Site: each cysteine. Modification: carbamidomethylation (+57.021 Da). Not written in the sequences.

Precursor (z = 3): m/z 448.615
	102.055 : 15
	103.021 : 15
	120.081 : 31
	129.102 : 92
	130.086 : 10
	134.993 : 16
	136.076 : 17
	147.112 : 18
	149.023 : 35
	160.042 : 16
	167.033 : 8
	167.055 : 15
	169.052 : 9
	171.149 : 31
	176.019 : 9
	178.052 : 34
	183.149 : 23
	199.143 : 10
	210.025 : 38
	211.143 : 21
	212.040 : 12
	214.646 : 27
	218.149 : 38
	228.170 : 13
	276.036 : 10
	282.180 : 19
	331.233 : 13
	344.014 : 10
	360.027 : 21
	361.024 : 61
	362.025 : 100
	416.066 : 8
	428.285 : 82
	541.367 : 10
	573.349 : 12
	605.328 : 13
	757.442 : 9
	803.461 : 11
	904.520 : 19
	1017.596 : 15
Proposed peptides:
1. VVKLFSELPLAK (very strong)
Formula: C65H110N14O16
Calculated monoisotopic mass: 1342.8224 Da
Organism: Homo sapiens
Order taken from the database: L4-F5, S6-E7
Fragment matches: 129.10 -> y1-H2O | 428.29 -> y4 | 218.15 -> y2 | 171.15 -> a2 | 120.08 -> imm. F | 214.65 -> y4++ | 282.18 -> int(PLA) | 147.11 -> y1 | 1017.60 -> y9 | 102.06 -> imm. E | 331.23 -> y3 | 573.35 -> y10++ | 803.46 -> b7 | 541.37 -> y5 | 199.14 -> b2 | 130.09 -> y1-NH3 | 757.44 -> y7

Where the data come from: The study covers Homo sapiens and Mus musculus. Digested with trypsin. Tandem mass spectra were obtained on Q Exactive.